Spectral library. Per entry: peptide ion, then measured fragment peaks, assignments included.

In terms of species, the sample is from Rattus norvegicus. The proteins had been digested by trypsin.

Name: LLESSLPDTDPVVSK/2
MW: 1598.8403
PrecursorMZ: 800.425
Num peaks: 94
101.0710 96
102.0550 115 imm. E
110.0712 145
114.0660 65
116.0704 46
120.0807 149
129.0655 49
129.1020 209 y1-H2O
130.0860 63 y1-NH3
132.0763 43
133.0426 61
136.0753 155
138.0545 63
143.1175 74
147.1123 190 y1
157.0964 50
159.0911 62
169.1332 131
171.0756 50
173.0912 58
173.1280 74
175.1182 70
181.0599 58
185.0916 88
193.0964 71
197.1278 356
199.0708 111
199.1799 999 a2
201.1227 129
205.1000 29
207.1121 50
213.0864 167
215.1385 101
216.1332 45 y2-H2O
217.0815 103
227.1746 712 b2
233.0936 59
234.1440 254 y2
235.1068 46
243.1332 231
244.1646 47
250.0812 51
252.1336 45
267.2421 58
268.0918 106
270.1436 213 SSL-H2O internal
286.1024 261 ESS-H2O internal
288.1540 75 SSL internal
295.2371 29
296.1959 266 PVV internal
304.1126 73 ESS internal
312.1542 104 DPV internal
314.1333 82 PDT internal
314.2056 28
330.1642 80 LES internal
333.2121 248 y3
339.1649 45
353.1805 60
354.1647 29
356.2163 175 b3
365.2167 58
371.1906 89
381.1751 131
383.2277 158 PVVS internal
399.1860 197
401.2374 80
411.1483 105
411.2226 50 DPVV internal
413.2011 58 SLPD internal
425.2376 78 b4-H2O
429.1602 688 PDTD internal
440.5081 59
467.2477 55
479.2468 46 y9++
484.2742 64
494.2586 29
502.2848 66 a5
511.3170 52 y5-H2O
512.2702 141 b5-H2O
526.2117 82 PDTDP internal
528.2281 49
529.3325 927 y5
530.2806 46 b5
597.2839 50
625.2805 215 PDTDPV internal
696.3527 59
724.3477 193
745.4044 121 y7
811.3773 78
939.4705 63 y9-H2O
957.4856 607 y9
1070.5718 44 y10
1157.6007 51 y11
1244.6294 67 y12
Assignment confidence: high, 99%

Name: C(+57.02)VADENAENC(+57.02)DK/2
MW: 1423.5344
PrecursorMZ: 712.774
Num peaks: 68
102.0550 22 imm. E
110.0713 39
112.0868 25
115.0865 11
116.0704 19
126.0547 35
127.0864 73
129.1019 95 y1-H2O
130.0858 32 y1-NH3
133.0427 216 a1
138.0545 40
141.1018 117
147.1122 44 y1
155.0810 43
159.0758 18 AD-CO internal
161.0373 75
169.0965 71
171.0758 27
173.0915 51
173.1278 45
175.1185 26
186.0870 21 NA internal
187.0709 28 AD internal
187.0893 114
189.0864 97
201.1228 19
202.1179 31
204.0862 28
214.1000 36
215.0843 174
226.0813 11 EN-H2O internal
227.1133 19
232.1106 999 a2
240.1335 20
243.0796 18
244.0923 25 EN internal
245.0758 25 DE internal
260.1054 210 b2
262.1386 49 y2
270.1438 172
275.0800 32 NC(+57.02) internal
276.0639 11 C(+57.02)D internal
286.1389 63 VAD internal
315.1289 26 ENA internal
316.1125 21 ADE internal
331.1421 64 b3
359.1187 27 DEN internal
390.1064 30 NC(+57.02)D internal
411.2440 24
416.2600 38
422.1685 96 y3
430.1563 24 ADEN internal
444.2549 250
446.1693 19 b4
501.1955 15
519.1855 33 y4-NH3
536.2119 120 y4
585.2491 19
641.2810 36
647.2433 25 y5-H2O
665.2538 57 y5
736.2906 71 y6
850.3328 48 y7
961.3649 26 y8-H2O
979.3716 42 y8
1094.4016 55 y9
1148.4115 21 y10-NH3
1165.4384 111 y10
Assignment confidence: high, 99%

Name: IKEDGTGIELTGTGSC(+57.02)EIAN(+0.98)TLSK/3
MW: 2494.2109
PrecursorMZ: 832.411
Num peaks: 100
101.0710 52
102.0550 208 imm. E
104.0529 85
105.0661 83
110.0713 95
113.0709 40
120.0807 124
129.1020 999 y1-H2O
130.0860 170 y1-NH3
131.0812 75
133.0427 213 imm. C(cam)
136.0754 353
141.0656 80
143.1176 110
147.1123 281 y1
157.0967 38
159.0760 176
159.0912 49
169.1329 66
171.0761 83
171.1124 83
175.1184 132
183.1122 41
187.0705 43
187.1433 69
189.0866 61
197.1280 98
198.0866 49 GTG-H2O internal
199.0708 79
199.1074 60
200.1385 40
201.1226 59
206.0990 47
215.1385 154
216.0970 41 GTG internal
216.1335 102 y2-H2O
225.1223 41
230.1127 38
234.1441 419 y2
240.1334 67
242.1854 87 b2
243.1337 78
246.1227 288
248.0691 49
248.1595 52
251.1204 187
258.1437 39
262.0845 57
270.1076 53 AN(+0.98)T-H2O internal
279.1149 48
286.1024 75
286.1383 39
288.1177 51 AN(+0.98)T internal
290.0797 149
300.1543 62 GIE internal
308.1593 38
326.1711 60
347.1704 39
347.2278 225 y3
360.1022 90
370.0863 53
371.2271 55 b3
374.2123 39 y7++
377.1111 50 SC(+57.02)E internal
383.1915 76
388.0972 54
401.2019 53 TGIE internal
403.1646 62 C(+57.02)EI internal
424.1451 41
446.2602 110
448.2752 475 y4
486.2532 47 b4
527.2429 55
555.2391 63
563.3021 458 y5
573.2490 52
600.3081 190
616.3282 39 y6-H2O
634.3385 479 y6
644.3218 45 b6
683.3322 44 b7-H2O
684.2795 46
701.3450 122 b7
728.3843 61
729.3840 338
735.4022 111
747.4241 188 y7
771.3871 92
772.3892 545
814.4318 149 b8
830.3835 66
876.4644 147 y8
943.4687 205 b9
974.4705 100
1036.4943 93 y9
1056.5508 58 b10
1123.5264 61 y10
1134.4967 155
1180.5472 112 y11
1338.6140 60 y13
Assignment confidence: high, 99%

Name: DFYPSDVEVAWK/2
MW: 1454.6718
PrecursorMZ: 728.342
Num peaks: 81
101.0710 48
102.0550 21 imm. E
107.0489 28
110.0713 125
114.0660 26
119.0489 50
120.0806 317 imm. F
129.1019 105 y1-H2O
130.0647 54
130.0861 65 y1-NH3
136.0753 999 imm. Y
147.1122 118 y1
151.0749 46
157.0968 42 PS-CO internal
158.0916 23
159.0911 115 imm. W
166.0856 20
169.1330 22
173.0915 20
173.1280 46
175.0860 57
175.1183 76
183.1121 33
185.0914 55 PS internal
187.1436 25
190.0860 19
194.0803 33
197.1279 21
199.0201 13
201.1225 41 VE-CO internal
213.0859 21
215.1022 26 DV internal
217.0962 27
226.1177 40
229.1172 45 VE internal
231.0314 48
233.1274 13
235.1068 694 a2
246.0751 13
247.1315 35
249.1446 25
258.1225 35 AW internal
263.1015 174 b2
265.1420 29
282.1074 35 PSD-H2O internal
296.1954 26
300.1179 178 PSD internal
300.1542 31 EVA internal
302.1335 25 SDV internal
316.1644 21 y2-NH3
327.0885 40
333.1910 88 y2
344.1434 27 DVE internal
345.0990 78
349.2360 41
363.1532 39
371.1915 57
383.2278 23
399.1862 85 PSDV internal
400.2285 121
404.2278 80 y3
431.1755 31 SDVE internal
443.2123 20 DVEV internal
500.2333 29
503.2954 55 y4
510.2167 29
515.2535 23
515.7615 33 y9++
528.2283 124 PSDVE internal
599.2631 25
599.3016 23
627.2968 65 PSDVEV internal
632.3380 40 y5
662.3229 23
698.3331 51
731.4056 30 y6
830.3978 40
846.4308 34 y7
933.4635 66 y8
950.5654 22
1030.5165 116 y9
Assignment confidence: high, 99%